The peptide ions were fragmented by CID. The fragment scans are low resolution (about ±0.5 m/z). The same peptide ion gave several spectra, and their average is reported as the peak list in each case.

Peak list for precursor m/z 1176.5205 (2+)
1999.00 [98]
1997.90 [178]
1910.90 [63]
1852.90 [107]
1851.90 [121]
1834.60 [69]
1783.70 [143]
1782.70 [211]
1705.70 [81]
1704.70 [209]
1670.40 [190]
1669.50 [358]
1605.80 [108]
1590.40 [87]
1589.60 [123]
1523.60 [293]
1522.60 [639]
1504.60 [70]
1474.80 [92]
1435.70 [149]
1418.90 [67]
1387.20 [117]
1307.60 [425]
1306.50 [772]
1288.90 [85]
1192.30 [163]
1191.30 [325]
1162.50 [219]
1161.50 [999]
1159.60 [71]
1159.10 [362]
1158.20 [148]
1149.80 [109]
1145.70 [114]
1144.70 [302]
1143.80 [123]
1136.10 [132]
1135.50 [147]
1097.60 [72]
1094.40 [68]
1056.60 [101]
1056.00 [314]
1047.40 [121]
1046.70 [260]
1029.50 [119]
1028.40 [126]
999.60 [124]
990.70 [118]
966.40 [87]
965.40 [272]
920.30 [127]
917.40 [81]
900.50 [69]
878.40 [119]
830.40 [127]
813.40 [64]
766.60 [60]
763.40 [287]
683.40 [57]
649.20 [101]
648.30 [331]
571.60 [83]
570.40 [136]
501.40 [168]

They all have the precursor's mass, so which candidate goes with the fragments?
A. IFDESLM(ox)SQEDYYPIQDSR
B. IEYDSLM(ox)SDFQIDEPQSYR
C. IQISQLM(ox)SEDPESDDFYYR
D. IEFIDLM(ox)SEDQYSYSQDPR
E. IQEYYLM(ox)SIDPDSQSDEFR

C; IQISQLM(ox)SEDPESDDFYYR. Number of matched b and y ions: 3 for A, 1 for B, 27 for C, 6 for D and 1 for E.

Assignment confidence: 99%
Peaks accounted for: [(1161.50, "b10"), (1306.50, "y10"), (1522.60, "y12"), (1307.60, "y10 isotope"), (1669.50, "y13"), (648.30, "y4"), (1191.30, "y9"), (1056.00, "y17++"), (1523.60, "y12 isotope"), (763.40, "y5"), (965.40, "y7"), (1046.70, "b9"), (1162.50, "b10 isotope"), (1782.70, "y14"), (1704.70, "b15"), (1670.40, "y13 isotope"), (1997.90, "y16"), (501.40, "y3"), (1192.30, "y9 isotope"), (1435.70, "y11"), (1783.70, "y14 isotope"), (570.40, "b5"), (830.40, "b7"), (1028.40, "b9-H2O"), (999.60, "y16++"), (1589.60, "b14"), (1851.90, "b16"), (878.40, "y6"), (1852.90, "b16 isotope"), (649.20, "y4 isotope"), (1999.00, "y16 isotope"), (1474.80, "b13"), (966.40, "y7 isotope"), (1590.40, "b14 isotope"), (917.40, "b8"), (1705.70, "b15 isotope"), (1504.60, "y12-H2O"), (900.50, "b8-NH3"), (1834.60, "b16-NH3"), (1094.40, "y8"), (813.40, "b7-NH3"), (1910.90, "y15"), (683.40, "b6")]